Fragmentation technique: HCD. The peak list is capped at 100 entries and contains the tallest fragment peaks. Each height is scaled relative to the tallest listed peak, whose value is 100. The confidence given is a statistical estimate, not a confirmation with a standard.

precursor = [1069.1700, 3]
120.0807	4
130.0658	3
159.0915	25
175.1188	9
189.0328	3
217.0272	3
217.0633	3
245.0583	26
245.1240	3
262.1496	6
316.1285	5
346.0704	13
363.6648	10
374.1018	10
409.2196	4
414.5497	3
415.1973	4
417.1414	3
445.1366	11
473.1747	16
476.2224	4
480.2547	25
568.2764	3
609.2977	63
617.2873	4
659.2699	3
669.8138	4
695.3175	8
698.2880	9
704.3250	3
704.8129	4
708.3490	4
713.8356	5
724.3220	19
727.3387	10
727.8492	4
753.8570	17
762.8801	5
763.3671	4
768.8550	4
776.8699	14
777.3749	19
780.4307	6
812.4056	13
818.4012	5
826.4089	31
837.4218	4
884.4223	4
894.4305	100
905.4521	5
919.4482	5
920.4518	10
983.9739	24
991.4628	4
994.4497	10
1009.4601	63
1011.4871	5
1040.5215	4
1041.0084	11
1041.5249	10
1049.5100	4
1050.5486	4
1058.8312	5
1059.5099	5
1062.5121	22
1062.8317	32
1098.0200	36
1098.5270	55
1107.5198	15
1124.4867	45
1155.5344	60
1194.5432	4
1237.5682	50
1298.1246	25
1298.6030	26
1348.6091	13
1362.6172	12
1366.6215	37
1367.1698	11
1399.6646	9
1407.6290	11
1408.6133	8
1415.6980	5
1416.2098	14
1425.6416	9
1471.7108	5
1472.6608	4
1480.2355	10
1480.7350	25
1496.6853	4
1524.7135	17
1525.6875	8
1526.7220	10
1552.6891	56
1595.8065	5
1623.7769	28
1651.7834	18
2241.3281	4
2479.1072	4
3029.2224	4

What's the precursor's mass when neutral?
Evaluating 3 × (m/z − 1.00728) gives 3204.488 Da.

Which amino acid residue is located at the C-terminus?
The residue is arginine (R).

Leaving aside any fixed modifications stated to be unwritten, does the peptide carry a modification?
Modifications to report: none.

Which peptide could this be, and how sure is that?
MDEVPRPQALSGSSVVWELDDGLDEAFSR
Posterior probability: 0.98
Also possible: none found

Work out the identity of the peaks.
175.1188 → y(1) +R
262.1496 → y(2) +S
409.2196 → y(3) +F
480.2547 → y(4) +A
609.2977 → y(5) +E
724.3220 → y(6) +D
837.4218 → y(7) +L
894.4305 → y(8) +G
1009.4601 → y(9) +D
1124.4867 → y(10) +D
1237.5682 → y(11) +L
1366.6215 → y(12) +E
1552.6891 → y(13) +W
1651.7834 → y(14) +V
919.4482 → y(16)^2+ +SV
991.4628 → y(18)^2+ +GS
1415.6980 → y(26)^2+
1480.2355 → y(27)^2+ +E
920.4518 → b(17)^2+
1041.5249 → b(19)^2+ +EL
1472.6608 → b(27)^2+
245.1240 → y(2)-NH3
1348.6091 → y(12)-H2O
1471.7108 → y(27)-NH3^2+
818.4012 → b(16)-H2O^2+
316.1285 → WE internal
415.1973 → VWE internal
120.0807 → immonium F
159.0915 → immonium W
1416.2098 → y(26)^2+ iso1
1480.7350 → y(27)^2+ iso1

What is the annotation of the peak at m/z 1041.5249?
It is b(19)^2+ at m/z 1041.5249: the first 19 residues (MDEVPRPQALSGSSVVWEL), charge 2+.

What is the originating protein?
Low density lipoprotein receptor adapter protein 1 (LDLRAP1, Q5SW96), residues 233 to 261.